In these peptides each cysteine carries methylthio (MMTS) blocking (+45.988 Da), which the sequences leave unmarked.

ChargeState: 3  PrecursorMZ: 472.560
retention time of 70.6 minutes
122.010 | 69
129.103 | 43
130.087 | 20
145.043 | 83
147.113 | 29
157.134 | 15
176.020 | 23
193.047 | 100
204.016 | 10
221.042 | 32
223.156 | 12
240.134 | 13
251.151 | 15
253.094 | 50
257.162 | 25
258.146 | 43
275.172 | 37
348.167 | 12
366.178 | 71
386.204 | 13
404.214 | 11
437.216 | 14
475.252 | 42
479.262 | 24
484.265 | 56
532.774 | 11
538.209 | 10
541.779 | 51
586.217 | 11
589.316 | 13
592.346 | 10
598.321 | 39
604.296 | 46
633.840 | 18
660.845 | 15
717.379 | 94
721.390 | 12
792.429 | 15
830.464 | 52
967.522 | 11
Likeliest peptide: CAIDHILEAEQK (0.99)
Elemental formula: C59H98N16O20S2 | Theoretical neutral mass: 1414.6585 Da | Cleavages seen: 11 of 11 | Observed mass: 1414.658 Da | Stretches of unproven order: none
Fragment assignments:
mz,ion
122.010,a1
129.103,y1-H2O
130.087,y1-NH3
147.113,y1
193.047,a2
221.042,b2
223.156,internal-HI-CO
251.151,internal-HI
253.094,internal-DH
257.162,y2-H2O
258.146,y2-NH3
275.172,y2
366.178,internal-IDH
386.204,y3-H2O
404.214,y3
437.216,internal-AIDH
475.252,y4
479.262,internal-IDHI
484.265,y8^2
532.774,y9-H2O^2
541.779,y9^2
586.217,b5
589.316,y10-H2O^2
598.321,y10^2
604.296,y5
633.840,y11^2
717.379,y6
830.464,y7
967.522,y8

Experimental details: Species sampled: Arabidopsis thaliana. The sample: strain: Col-0; material: seedlings, 7-day-old; extract: streptavidin pull-down of biotinylated proteins, on-bead trypsin digest. Protease: trypsin. Data were collected with HCD fragmentation on Orbitrap Exploris 480.